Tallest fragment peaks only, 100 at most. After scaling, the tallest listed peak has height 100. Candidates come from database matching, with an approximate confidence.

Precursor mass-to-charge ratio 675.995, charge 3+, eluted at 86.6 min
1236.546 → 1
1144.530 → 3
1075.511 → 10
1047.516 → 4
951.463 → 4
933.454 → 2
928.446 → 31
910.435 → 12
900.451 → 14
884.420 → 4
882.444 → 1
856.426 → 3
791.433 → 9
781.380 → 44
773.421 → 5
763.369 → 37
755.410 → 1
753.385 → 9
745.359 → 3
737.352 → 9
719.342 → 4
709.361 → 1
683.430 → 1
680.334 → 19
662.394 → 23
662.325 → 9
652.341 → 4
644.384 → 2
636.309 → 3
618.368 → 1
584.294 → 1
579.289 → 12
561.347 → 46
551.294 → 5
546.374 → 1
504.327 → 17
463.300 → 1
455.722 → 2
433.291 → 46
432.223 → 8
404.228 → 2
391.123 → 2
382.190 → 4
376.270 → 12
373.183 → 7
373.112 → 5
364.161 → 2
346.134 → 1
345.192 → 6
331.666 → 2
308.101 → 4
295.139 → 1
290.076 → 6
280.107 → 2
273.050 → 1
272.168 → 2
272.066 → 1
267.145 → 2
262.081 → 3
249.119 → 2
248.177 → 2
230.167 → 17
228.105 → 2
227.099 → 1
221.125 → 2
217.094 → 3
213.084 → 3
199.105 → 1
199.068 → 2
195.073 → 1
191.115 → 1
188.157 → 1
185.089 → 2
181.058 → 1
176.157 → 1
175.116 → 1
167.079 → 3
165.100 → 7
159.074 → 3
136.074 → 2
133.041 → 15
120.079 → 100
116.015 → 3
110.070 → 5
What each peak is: [(376.270, "y1 +K(+229.16)"), (433.291, "y2 +G"), (504.327, "y3 +A"), (561.347, "y4 +G"), (662.394, "y5 +T"), (791.433, "y6 +E"), (951.463, "y7 +C(+57.02)"), (345.192, "b1 +(+229.16)-D"), (432.223, "b2 +S"), (579.289, "b3 +F"), (680.334, "b4 +T"), (781.380, "b5 +T"), (928.446, "b6 +F"), (1075.511, "b7 +F"), (644.384, "y5-H2O"), (773.421, "y6-H2O"), (933.454, "y7-H2O"), (662.325, "b4-H2O"), (763.369, "b5-H2O"), (910.435, "b6-H2O"), (404.228, "a2"), (551.294, "a3"), (652.341, "a4"), (753.385, "a5"), (900.451, "a6"), (1047.516, "a7"), (159.074, "internal-TG"), (221.125, "internal-FT-CO"), (249.119, "internal-FT"), (262.081, "internal-C(+57.02)E-CO"), (267.145, "internal-FF-CO"), (272.066, "internal-C(+57.02)E-H2O"), (280.107, "internal-FC(+57.02)-CO"), (290.076, "internal-C(+57.02)E"), (295.139, "internal-FF"), (308.101, "internal-FC(+57.02)"), (373.112, "internal-C(+57.02)ET-H2O"), (391.123, "internal-C(+57.02)ET"), (120.079, "immonium F"), (133.041, "immonium C(cam)"), (230.167, "cleaved tag")]
Sequences that fit:
1. (+229.16)-DSFTTFFC(+57.02)ETGAGK(+229.16) - secure
Modifications: a TMT 6/10/11-plex tag on the N-terminus, carbamidomethylation on C8 and a TMT 6/10/11-plex tag on K14
Molecular formula: C85[13C]8H138N18[15N]2O28S
Share of listed intensity explained: 84%
Cleavages seen: 13 of 13
Order not fixed by the main ion series: none

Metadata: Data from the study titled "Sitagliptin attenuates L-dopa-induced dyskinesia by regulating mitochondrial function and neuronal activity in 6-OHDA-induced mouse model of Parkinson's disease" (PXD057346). Species: Mus musculus. The protease here was trypsin. The spectra come from Orbitrap Exploris 240, and fragmentation was by HCD.